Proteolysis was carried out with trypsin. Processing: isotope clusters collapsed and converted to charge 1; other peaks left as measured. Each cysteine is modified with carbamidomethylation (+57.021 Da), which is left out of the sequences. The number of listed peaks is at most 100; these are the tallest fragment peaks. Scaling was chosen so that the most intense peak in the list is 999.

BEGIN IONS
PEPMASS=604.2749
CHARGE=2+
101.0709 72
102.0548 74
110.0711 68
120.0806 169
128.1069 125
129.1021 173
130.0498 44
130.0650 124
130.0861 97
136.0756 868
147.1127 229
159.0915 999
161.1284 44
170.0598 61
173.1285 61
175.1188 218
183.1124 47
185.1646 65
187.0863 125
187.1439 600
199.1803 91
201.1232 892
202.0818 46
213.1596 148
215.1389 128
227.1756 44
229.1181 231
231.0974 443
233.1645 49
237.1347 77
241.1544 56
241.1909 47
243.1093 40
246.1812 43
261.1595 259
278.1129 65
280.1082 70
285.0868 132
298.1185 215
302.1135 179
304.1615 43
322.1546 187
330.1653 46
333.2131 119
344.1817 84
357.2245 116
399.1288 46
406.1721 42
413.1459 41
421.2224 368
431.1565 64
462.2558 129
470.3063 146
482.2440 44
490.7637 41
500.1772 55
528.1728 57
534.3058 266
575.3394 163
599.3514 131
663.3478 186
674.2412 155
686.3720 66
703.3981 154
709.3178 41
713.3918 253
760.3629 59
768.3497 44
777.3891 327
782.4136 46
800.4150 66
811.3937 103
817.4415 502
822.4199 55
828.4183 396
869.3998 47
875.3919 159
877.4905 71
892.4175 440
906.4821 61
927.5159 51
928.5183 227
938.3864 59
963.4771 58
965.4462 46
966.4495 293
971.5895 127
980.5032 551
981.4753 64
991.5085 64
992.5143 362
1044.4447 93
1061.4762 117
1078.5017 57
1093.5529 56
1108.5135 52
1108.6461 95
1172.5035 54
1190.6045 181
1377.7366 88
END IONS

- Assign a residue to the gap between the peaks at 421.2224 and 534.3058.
  Observed difference: 113.0834. Matching residue: leucine or isoleucine (L/I). Residue mass: 113.0841.

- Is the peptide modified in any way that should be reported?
  Yes, as follows: acetylation on the N-terminus and oxidation on M8.

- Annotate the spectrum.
    175.1188 y1
  322.1546 y2
  421.2224 y3
  534.3058 y4
  663.3478 y5
  777.3891 y6
  892.4175 y7
  1078.5017 y8
  130.0498 b1
  431.1565 b3
  674.2412 b5
  357.2245 y3-CH4SO
  470.3063 y4-CH4SO
  599.3514 y5-CH4SO
  713.3918 y6-CH4SO
  760.3629 y6-NH3
  828.4183 y7-CH4SO
  875.3919 y7-NH3
  1061.4762 y8-NH3
  298.1185 b2-H2O
  413.1459 b3-H2O
  528.1728 b4-NH3
  102.0548 a1
  159.0915 W immonium

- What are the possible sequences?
  [Acetyl]-SWDNEIVM[Oxidation]R (near certain)

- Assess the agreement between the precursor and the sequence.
  The error is +1.1 ppm relative to the theoretical m/z of 604.2742.

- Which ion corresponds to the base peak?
  m/z 159.0915 represents W immonium, namely the immonium ion of tryptophan.

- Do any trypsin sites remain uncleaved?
  No.

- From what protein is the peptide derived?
  Nuclear pore complex protein Nup155 (LOC104249584, A0A1U7Z059, Nicotiana sylvestris), residues 2 to 10 (other genes whose proteins hold it: 5).